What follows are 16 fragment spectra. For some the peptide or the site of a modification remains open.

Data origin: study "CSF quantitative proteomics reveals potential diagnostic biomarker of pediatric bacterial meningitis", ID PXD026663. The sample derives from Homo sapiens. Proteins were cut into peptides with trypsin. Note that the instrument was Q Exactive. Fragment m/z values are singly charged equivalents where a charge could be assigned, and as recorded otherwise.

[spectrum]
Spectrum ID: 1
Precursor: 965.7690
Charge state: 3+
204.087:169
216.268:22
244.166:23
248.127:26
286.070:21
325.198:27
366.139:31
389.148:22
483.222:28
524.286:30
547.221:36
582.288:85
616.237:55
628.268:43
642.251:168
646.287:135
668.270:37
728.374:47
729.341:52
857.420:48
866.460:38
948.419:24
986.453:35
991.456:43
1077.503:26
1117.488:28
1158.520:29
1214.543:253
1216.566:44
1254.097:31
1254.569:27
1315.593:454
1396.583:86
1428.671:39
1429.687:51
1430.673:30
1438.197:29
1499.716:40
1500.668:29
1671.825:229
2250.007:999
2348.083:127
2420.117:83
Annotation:
y4	524.286
y6	728.374
y7	857.420
y8	986.453
y11	1214.543
y12	1315.593
y13	1428.671
y14	1499.716
y21	2250.007
y23	2420.117
y24++	1254.097
b4	389.148
b6	547.221
b7	646.287
b14	1396.583
b6-CH4SO	483.222
b7-CH4SO	582.288
b7-H2O	628.268
y13 M+1	1429.687
Match: M(+15.99)GPSSAVPGDSMQLAITGGNEEGFFTTR plus a sodium ion in place of a proton (+21.982 Da), site not determined 35%; alternatively MGP(+15.99)SSAVPGDSMQLAITGGNEEGFFTTR with a sodium ion in place of a proton (+21.982 Da) (unlocalised) 5%
Localization is not certain.

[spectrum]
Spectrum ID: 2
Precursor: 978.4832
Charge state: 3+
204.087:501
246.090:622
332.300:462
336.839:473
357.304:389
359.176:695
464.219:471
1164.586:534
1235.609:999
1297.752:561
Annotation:
y10	1297.752
b3	359.176
Match: C(+57.02)VVTGEDGSESEATVN(+0.98)VKIFQKLM(+15.99)FK 20%; alternatively C(+57.02)VVTGEDGSESEATVNVKIFQKLM(+15.99)FK with an M+1 precursor 20%
The extra dalton could be deamidation or an isotope peak.

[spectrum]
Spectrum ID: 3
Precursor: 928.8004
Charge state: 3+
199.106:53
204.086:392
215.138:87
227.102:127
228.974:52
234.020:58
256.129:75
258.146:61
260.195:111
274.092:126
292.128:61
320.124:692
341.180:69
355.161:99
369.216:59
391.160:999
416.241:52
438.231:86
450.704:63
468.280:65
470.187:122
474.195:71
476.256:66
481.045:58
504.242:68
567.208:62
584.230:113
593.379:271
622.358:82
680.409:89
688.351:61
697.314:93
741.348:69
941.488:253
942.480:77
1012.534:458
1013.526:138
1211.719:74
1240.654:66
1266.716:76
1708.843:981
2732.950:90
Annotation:
y2	260.195
y5	593.379
y6	680.409
y8	941.488
y9	1012.534
y15	1708.843
b2	320.124
b3	391.160
b4	504.242
a2	292.128
PE-CO internal	199.106
LT internal	215.138
PE internal	227.102
AVS internal	258.146
PEQ internal	355.161
PEQD internal	470.187
PEQDN internal	584.230
PEQDNI internal	697.314
Match: TW(+31.99)ALTTAVSIPEQDNIAC(+57.02)TSPHVLK 40%

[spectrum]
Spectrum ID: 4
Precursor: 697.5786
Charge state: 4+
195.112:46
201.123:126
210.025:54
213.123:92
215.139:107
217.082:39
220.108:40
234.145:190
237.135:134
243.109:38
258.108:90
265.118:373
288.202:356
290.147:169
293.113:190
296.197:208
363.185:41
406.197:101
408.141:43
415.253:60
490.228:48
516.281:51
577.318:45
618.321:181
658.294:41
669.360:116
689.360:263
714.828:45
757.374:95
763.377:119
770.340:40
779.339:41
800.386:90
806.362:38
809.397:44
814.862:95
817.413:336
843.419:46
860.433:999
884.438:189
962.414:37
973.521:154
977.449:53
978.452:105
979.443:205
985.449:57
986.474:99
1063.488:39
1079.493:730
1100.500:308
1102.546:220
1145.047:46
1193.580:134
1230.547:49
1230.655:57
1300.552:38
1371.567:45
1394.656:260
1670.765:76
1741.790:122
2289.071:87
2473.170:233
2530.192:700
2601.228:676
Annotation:
y2	234.145
y3	363.185
y5	577.318
y7	763.377
y8	860.433
y9	973.521
y10	1102.546
y11	1230.655
y23	2473.170
y24	2530.192
y25	2601.228
b3	258.108
y8-NH3	843.419
y15-NH3++	800.386
y20-NH3++	1100.500
TL internal	215.139
ES internal	217.082
GGQ internal	243.109
Match: GEAGGQAEAREN(+0.98)GEEAKELPGETLESK 80%

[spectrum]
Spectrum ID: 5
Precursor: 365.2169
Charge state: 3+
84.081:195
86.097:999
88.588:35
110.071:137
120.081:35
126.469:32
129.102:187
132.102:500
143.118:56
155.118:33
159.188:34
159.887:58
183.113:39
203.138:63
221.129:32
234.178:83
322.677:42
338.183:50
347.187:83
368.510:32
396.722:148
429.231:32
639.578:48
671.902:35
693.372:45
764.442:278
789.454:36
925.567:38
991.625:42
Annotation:
y1	132.102
y2	203.138
b7	693.372
b7++	347.187
b8++	396.722
b7-H2O++	338.183
immonium K-NH3	84.081
immonium L/I	86.097
immonium H	110.071
Match: KVSPHSGVVAL 80%

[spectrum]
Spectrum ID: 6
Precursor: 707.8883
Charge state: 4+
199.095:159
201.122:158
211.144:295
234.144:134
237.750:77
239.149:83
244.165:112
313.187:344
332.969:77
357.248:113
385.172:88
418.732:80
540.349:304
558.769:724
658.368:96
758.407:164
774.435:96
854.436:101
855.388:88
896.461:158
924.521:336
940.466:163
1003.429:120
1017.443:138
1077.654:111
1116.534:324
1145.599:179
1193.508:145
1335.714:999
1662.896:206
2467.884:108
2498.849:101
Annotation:
y2	234.144
y12	1335.714
y14++	774.435
y15	1662.896
y16++	896.461
b3	313.187
b5	540.349
b9	924.521
y6-NH3	658.368
LS internal	201.122
LP internal	211.144
PTAD internal	385.172
Match: LAQKVPTADLEDVLPLAEDITNILSK with a sodium ion in place of a proton (+21.982 Da) (unlocalised) 40%

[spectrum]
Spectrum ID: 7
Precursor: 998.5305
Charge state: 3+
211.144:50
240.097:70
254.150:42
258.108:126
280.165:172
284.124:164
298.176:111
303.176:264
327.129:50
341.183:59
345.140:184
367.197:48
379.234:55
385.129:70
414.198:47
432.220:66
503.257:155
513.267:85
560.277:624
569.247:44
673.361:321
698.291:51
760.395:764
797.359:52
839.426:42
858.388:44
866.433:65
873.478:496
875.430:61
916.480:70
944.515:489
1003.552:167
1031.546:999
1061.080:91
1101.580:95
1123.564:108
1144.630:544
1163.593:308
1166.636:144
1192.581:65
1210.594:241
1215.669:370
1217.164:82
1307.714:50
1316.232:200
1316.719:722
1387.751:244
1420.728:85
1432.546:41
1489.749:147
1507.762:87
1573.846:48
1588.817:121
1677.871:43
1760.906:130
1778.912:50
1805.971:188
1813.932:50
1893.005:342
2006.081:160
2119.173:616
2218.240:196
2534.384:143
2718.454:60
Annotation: none made
Match: unidentified

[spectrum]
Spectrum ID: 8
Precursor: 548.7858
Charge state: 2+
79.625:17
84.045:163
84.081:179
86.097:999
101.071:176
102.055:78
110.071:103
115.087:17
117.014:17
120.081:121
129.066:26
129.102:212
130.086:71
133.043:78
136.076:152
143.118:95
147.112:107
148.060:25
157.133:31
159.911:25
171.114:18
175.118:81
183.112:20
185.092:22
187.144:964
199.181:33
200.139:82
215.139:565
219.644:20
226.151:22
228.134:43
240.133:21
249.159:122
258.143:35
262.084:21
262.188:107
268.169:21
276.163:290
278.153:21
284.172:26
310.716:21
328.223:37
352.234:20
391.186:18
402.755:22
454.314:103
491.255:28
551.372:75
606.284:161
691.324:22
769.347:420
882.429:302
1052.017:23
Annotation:
y1	175.118
y2	276.163
y4	491.255
y5	606.284
y6	769.347
y7	882.429
b2	215.139
b3	328.223
a2	187.144
immonium L/I	86.097
immonium Y	136.076
Match: TLIYS(+27.99)TNTR 85%

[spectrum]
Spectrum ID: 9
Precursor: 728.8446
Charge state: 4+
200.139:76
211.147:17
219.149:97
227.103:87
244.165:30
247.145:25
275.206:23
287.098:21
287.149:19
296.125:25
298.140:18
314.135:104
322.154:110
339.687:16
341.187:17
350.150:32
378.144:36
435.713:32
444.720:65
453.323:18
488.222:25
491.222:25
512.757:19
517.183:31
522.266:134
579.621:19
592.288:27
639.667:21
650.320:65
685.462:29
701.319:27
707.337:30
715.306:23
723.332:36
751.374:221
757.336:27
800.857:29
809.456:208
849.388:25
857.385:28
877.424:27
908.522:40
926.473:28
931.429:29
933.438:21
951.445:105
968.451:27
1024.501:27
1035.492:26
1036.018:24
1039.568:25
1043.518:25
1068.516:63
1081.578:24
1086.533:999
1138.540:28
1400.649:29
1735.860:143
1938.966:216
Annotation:
y4	522.266
y5	650.320
y6	751.374
y7++	444.720
y9	1086.533
y15	1735.860
b3	314.135
b12++	715.306
b15++	857.385
y7-H2O++	435.713
y9-H2O	1068.516
b3-H2O	296.125
PE internal	227.103
N(+0.98)GN internal	287.098
Match: SPESDSIQWFHN(+0.98)GNLIPTHTQPSYR 70%

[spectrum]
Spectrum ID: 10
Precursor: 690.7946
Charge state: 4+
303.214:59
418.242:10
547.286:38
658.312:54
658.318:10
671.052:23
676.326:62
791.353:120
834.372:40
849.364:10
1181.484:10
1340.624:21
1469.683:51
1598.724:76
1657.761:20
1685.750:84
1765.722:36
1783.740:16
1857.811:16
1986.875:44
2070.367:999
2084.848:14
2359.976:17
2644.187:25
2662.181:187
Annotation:
y2	303.214
y3	418.242
y4	547.286
y5	676.326
y6	791.353
b15	1783.740
b17	2084.848
y5-H2O	658.318
b12-H3PO4	1340.624
b13-H3PO4	1469.683
b14-H3PO4	1598.724
b15-H3PO4	1685.750
b15-H2O	1765.722
b17-H3PO4	1986.875
b20-H3PO4	2359.976
Match: GS(+79.97)EEYRAPRPQSEESWDEEDKR 45%; alternatively GSEEYRAPRPQS(+79.97)EESWDEEDKR 30%; alternatively GSEEYRAPRPQSEES(+79.97)WDEEDKR 5%
Localization is not certain.

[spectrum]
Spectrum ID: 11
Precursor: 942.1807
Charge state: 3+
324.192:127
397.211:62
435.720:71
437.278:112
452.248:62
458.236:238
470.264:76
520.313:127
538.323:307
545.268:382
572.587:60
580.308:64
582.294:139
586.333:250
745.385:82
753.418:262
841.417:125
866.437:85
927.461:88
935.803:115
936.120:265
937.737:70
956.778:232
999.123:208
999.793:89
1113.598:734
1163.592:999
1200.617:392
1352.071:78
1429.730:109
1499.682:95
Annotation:
b4	397.211
b21++	1200.617
Match: PDLALNHAHRSIVLNPAYFRNHLR 25%; alternatively MPGKMVVILGASNILWIMFAASQAFK with an M+1 precursor 15%
Different peptides fit this precursor.

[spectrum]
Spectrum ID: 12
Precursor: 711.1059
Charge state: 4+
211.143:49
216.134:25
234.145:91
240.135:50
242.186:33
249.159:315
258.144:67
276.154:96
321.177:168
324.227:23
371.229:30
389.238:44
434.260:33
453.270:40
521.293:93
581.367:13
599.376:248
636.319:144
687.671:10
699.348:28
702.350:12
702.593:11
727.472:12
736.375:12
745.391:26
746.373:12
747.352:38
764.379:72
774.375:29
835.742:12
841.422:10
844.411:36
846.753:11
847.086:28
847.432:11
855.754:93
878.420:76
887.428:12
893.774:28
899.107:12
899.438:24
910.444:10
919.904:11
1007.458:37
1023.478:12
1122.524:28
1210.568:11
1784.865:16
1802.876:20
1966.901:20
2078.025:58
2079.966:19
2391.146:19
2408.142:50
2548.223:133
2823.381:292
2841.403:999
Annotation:
y2	276.154
y3	389.238
y18+++	746.373
b2	258.144
b3	371.229
b12++	702.350
b22+++	899.107
b2-H2O	240.135
b21-H2O	2548.223
precursor	2841.403
b22+++ M+1	899.438
Match: EKIAYLEAENLEMHDRMEHLIEK 40%; alternatively GWLPPNLFNC(+57.02)TSITFSELKGFAE(+57.02)R 20%
Different peptides fit this precursor.

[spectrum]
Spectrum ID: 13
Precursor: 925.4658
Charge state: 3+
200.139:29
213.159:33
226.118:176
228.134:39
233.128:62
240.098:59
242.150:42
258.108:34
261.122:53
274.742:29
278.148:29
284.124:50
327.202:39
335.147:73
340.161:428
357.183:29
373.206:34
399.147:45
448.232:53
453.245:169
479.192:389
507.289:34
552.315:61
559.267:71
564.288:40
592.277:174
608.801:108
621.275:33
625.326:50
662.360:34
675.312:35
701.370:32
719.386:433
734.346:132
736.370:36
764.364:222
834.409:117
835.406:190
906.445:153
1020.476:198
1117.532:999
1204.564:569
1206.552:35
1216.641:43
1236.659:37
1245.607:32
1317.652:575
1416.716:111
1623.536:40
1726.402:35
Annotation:
y2	335.147
y3	448.232
y5	662.360
y6	719.386
y7	834.409
y9	1020.476
y10	1117.532
y10++	559.267
y11	1204.564
y12	1317.652
y13	1416.716
b5	621.275
b6	734.346
b7	835.406
b8	906.445
b11	1245.607
y6-H2O	701.370
NL-CO internal	200.139
LV internal	213.159
PQ internal	226.118
NL internal	228.134
PY-CO internal	233.128
PY internal	261.122
PGE internal	284.124
NLV internal	327.202
PQN internal	340.161
PQNL internal	453.245
PYW(+31.99) internal	479.192
PQNLV internal	552.315
PYW(+31.99)I internal	592.277
PYW(+31.99)ITA internal	764.364
Match: AAPYW(+31.99)ITAPQNLVLSPGEDGTLIC(+57.02)R 85%

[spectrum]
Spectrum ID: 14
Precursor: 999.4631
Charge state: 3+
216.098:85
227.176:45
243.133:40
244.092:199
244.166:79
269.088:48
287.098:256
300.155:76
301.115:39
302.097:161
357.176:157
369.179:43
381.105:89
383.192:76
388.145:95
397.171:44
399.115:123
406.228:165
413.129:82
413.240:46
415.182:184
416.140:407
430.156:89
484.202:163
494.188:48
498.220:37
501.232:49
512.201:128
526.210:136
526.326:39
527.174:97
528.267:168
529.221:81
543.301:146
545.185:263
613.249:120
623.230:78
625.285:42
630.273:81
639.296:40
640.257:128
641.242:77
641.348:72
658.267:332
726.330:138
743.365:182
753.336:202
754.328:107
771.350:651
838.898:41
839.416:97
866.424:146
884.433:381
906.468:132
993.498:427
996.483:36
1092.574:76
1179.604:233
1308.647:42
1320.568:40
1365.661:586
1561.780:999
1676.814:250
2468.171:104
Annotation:
y4	406.228
y8	906.468
y9	993.498
y10	1092.574
y11	1179.604
y12	1308.647
y13	1365.661
y15	1561.780
y16	1676.814
y16++	838.898
y23	2468.171
b3	287.098
b4	416.140
b5	529.221
b12	1320.568
b3-H2O	269.088
b4-NH3	399.115
b5-NH3	512.201
a4	388.145
a5	501.232
TN internal	216.098
EL internal	243.133
NE internal	244.092
GNE internal	301.115
NEL internal	357.176
DPVG internal	369.179
PVGE internal	383.192
Match: N(+0.98)GNELSDFQTNVDPVGESVSYSIHSTAK 50%; alternatively NGN(+0.98)ELSDFQTNVDPVGESVSYSIHSTAK 30%
Localization is not certain.

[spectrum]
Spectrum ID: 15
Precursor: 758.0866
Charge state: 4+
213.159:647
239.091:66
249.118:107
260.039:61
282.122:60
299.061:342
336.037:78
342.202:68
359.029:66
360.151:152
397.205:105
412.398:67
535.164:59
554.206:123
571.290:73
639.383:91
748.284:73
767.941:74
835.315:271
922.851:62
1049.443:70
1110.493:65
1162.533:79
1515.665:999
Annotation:
y4	554.206
y5	748.284
y6	835.315
y8	1049.443
y9	1162.533
b2	213.159
b3	342.202
SH(+57.02) internal	282.122
PALD internal	397.205
Match: LVESSGC(+57.02)PALDC(+57.02)PESHQITLSH(+57.02)SC(+57.02)C(+57.02)K 40%

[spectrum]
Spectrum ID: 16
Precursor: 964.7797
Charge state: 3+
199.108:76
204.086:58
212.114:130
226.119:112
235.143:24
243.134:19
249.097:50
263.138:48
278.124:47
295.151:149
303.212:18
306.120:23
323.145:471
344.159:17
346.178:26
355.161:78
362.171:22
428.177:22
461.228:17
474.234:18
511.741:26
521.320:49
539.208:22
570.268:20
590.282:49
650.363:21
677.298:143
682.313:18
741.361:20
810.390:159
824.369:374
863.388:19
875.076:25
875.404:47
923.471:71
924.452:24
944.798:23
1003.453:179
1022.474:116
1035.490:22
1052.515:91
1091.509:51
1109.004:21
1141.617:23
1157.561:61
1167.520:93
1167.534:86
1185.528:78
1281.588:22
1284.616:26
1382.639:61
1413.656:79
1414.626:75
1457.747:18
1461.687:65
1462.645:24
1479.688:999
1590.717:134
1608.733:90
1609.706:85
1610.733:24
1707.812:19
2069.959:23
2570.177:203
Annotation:
y2	303.212
y4	521.320
y5	650.363
y6	810.390
y7	923.471
y8	1052.515
y9	1167.534
y10	1281.588
y11	1382.639
y12	1479.688
y13	1608.733
y14	1707.812
y21	2570.177
b2	323.145
b5	677.298
b6	824.369
b8	1022.474
b8++	511.741
b9	1185.528
b10	1284.616
b11	1413.656
b14++	863.388
y8-NH3	1035.490
y12-H2O	1461.687
y12-NH3	1462.645
y13-H2O	1590.717
b2-NH3	306.120
b9-H2O	1167.520
a2	295.151
PT internal	199.108
QP internal	226.119
YV-CO internal	235.143
EI internal	243.134
YV internal	263.138
PTY-H2O internal	344.159
FPT internal	346.178
PQE internal	355.161
PTY internal	362.171
PTND internal	428.177
PTYVE internal	590.282
Match: H(+57.02)QPQEFPTYVEPTNDEIC(+57.02)EAFRK 45%; alternatively (+57.02)-HQPQEFPTYVEPTNDEIC(+57.02)EAFRK 25%
Localization is not certain.